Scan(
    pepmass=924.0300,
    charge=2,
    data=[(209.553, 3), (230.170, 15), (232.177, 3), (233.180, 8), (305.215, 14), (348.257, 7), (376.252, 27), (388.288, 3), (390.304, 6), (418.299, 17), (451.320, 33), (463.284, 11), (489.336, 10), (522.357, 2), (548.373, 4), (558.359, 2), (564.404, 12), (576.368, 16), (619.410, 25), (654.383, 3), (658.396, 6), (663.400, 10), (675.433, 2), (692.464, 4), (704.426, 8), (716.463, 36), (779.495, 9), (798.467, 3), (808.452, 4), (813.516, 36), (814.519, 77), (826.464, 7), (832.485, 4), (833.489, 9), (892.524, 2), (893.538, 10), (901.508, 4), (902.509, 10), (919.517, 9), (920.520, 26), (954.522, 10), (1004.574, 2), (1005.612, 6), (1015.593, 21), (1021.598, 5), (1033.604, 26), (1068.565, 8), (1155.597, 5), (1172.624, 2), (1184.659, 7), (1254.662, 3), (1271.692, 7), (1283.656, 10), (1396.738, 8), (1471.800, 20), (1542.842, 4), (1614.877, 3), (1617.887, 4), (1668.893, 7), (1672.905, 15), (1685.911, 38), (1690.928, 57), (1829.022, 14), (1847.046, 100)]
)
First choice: (tmtpro)-ASLSYQNSQLK(tmtpro) 99%
Modified residues: a TMTpro tag on the N-terminus and a TMTpro tag on K11 | Elemental formula: C69[13C]14H137N17[15N]4O25 | Precursor mass error: +0.5 ppm | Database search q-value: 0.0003 | Protein: Apolipoprotein B-100 (APOB, A0A9F3QUS3) | Taxon: Python bivittatus | Measured neutral mass: 1846.045 Da | Order taken from the database: none
Interpreted peaks: 305.215 intact tag, 348.257 a1, 376.252 b1, 451.320 y1, 463.284 b2, 548.373 a3, 558.359 b3-H2O, 564.404 y2, 576.368 b3, 663.400 b4, 675.433 y3-NH3, 692.464 y3, 779.495 y4, 798.467 a5, 808.452 b5-H2O, 826.464 b5, 893.538 y5, 954.522 b6, 1004.574 y6-NH3, 1021.598 y6, 1068.565 b7, 1155.597 b8, 1184.659 y7, 1254.662 y8-NH3, 1271.692 y8, 1283.656 b9, 1396.738 b10, 1471.800 y10, 1847.046 precursor

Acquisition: The sample is from Python bivittatus. The sample: material: heart ventricle tissue; mixed: pooled feeding timepoints (TMT multiplex). Protease: trypsin. Instrument used: Q Exactive HF-X. The software merged each recognised isotope cluster into one peak at charge 1.